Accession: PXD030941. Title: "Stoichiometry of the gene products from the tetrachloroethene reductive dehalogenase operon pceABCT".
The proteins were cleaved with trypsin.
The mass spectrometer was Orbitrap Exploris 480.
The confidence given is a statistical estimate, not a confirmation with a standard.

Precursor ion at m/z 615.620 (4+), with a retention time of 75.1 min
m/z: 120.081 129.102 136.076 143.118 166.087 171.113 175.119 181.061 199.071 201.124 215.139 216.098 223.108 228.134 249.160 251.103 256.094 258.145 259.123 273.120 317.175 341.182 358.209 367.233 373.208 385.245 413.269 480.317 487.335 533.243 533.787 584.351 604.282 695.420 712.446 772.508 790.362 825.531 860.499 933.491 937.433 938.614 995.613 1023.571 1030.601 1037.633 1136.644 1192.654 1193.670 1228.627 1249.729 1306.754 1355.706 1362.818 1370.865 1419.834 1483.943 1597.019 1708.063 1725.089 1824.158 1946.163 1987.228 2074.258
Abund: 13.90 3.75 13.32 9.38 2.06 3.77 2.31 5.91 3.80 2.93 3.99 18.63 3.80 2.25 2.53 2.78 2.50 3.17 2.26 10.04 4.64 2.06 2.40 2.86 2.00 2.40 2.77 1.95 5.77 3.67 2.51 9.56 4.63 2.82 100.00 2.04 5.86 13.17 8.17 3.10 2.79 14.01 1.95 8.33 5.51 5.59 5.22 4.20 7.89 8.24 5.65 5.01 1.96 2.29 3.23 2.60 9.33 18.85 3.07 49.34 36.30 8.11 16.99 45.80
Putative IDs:
* SQGLSYVQILRYIILPQALRK, probability 0.99
Formula: C114H191N31O29
Bond coverage: 13 of 20
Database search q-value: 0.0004
Residues the ladder does not order: S1-Q2, R11-I13, P16-Q17, A18-K21
Labelled peaks: 487.335 -> y4 | 712.446 -> y6 | 825.531 -> y7 | 413.269 -> y7²⁺ | 938.614 -> y8 | 1370.865 -> y11 | 1483.943 -> y12 | 1597.019 -> y13 | 1725.089 -> y14 | 1824.158 -> y15 | 1987.228 -> y16 | 2074.258 -> y17 | 1037.633 -> y17²⁺ | 216.098 -> b2 | 273.120 -> b3 | 129.102 -> y1-H2O | 695.420 -> y6-NH3 | 1708.063 -> y14-NH3 | 199.071 -> b2-NH3 | 256.094 -> b3-NH3 | 143.118 -> internal-GL-CO | 171.113 -> internal-GL | 201.124 -> internal-LS | 223.108 -> internal-SY-CO | 228.134 -> internal-VQ | 251.103 -> internal-SY | 258.145 -> internal-GLS | 136.076 -> immonium Y